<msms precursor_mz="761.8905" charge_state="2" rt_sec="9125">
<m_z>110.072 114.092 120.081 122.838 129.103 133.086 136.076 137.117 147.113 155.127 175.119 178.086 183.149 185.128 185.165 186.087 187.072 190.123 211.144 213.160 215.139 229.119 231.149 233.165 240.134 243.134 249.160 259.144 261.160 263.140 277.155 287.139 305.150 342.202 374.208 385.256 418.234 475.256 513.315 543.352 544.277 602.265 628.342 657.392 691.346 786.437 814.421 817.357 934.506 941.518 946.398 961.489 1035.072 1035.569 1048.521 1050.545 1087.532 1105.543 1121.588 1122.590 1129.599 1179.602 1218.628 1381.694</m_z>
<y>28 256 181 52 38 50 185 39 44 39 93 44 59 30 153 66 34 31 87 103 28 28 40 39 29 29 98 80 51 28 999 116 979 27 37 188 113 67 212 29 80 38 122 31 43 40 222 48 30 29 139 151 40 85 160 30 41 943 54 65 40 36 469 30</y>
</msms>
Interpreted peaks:
* 175.119 = y1
* 385.256 = y3
* 513.315 = y4
* 628.342 = y5
* 814.421 = y6
* 961.489 = y7
* 1048.521 = y8
* 1105.543 = y9
* 1218.628 = y10
* 1381.694 = y11
* 691.346 = y11++
* 305.150 = b2
* 418.234 = b3
* 475.256 = b4
* 1087.532 = y9-H2O
* 287.139 = b2-H2O
* 544.277 = b5-H2O
* 114.092 = a1
* 277.155 = a2
* 183.149 = internal PL-CO
* 211.144 = internal PL
* 120.081 = imm F
* 136.076 = imm Y
Proposed peptide: [+42.0106]-VYIGSFWDQPLR (prob. 0.75)
Measured neutral mass: 1521.766 Da

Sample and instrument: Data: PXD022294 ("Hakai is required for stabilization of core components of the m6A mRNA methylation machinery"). The sample material stems from Drosophila melanogaster. Sample conditions: strain: S2R+; material: cells; silac mix: Hakai knockdown (heavy) vs lacZ control knockdown (light), forward. Cleavage enzyme: trypsin. Note that the data were acquired on Q Exactive Plus with HCD fragmentation.